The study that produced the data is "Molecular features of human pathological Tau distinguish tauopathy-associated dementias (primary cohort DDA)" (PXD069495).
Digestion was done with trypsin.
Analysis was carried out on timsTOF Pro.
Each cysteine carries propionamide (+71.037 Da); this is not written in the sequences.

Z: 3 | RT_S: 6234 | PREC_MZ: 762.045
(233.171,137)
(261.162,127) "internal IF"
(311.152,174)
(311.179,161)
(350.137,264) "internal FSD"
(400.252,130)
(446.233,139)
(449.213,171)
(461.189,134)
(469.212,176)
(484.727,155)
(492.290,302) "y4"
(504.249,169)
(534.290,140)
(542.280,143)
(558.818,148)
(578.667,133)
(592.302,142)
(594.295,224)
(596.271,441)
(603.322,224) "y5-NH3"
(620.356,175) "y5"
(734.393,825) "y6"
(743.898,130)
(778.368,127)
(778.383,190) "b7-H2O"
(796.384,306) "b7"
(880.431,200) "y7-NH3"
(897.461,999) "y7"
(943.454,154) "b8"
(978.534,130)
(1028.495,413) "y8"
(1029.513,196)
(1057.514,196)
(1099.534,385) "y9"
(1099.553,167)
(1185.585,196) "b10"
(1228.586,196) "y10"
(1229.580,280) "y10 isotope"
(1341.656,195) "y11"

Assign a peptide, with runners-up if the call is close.
#1 SIFSDFVFLEAMYNQGFIR | 0.99